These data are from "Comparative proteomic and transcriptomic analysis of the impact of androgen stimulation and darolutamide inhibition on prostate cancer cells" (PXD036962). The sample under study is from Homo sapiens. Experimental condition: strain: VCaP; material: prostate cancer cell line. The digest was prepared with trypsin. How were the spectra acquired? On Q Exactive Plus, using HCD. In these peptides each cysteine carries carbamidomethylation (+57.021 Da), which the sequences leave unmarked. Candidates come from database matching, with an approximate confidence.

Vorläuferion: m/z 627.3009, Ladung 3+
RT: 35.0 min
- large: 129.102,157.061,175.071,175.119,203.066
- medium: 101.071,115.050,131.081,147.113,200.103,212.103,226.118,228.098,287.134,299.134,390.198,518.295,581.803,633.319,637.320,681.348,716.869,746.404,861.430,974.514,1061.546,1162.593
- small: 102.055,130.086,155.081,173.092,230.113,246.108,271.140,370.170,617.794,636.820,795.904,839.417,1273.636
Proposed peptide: SDSGTAAQTSLDIDKNEK (prob. 0.99)
Modifications: none
Chemical formula: C75H126N22O34
Explained intensity: 75%
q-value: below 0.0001
Source protein: BRCA1-A complex subunit RAP80 (UIMC1, Q96RL1)
Species: Homo sapiens
Observed mass: 1878.881 Da
Residues the ladder does not order: S1-D2, G4-T5, A7-Q8, N16-E17
Marked peaks: 101.071 imm. Q; 102.055 imm. E; 129.102 y_1-H2O; 130.086 y_1-NH3; 147.113 y_1; 155.081 int(TA-H2O); 173.092 int(TA); 175.071 a_2; 200.103 int(AQ); 203.066 b_2; 212.103 int(QT-H2O); 228.098 int(SGT-H2O); 230.113 int(QT); 246.108 int(SGT); 271.140 int(AAQ); 390.198 y_3; 518.295 y_4; 581.803 y_10²⁺; 633.319 y_5; 636.820 y_11-H2O²⁺; 637.320 y_11-NH3²⁺; 681.348 y_12²⁺; 716.869 y_13²⁺; 746.404 y_6; 795.904 y_15²⁺; 839.417 y_16²⁺; 861.430 y_7; 974.514 y_8; 1061.546 y_9; 1162.593 y_10; 1273.636 y_11-NH3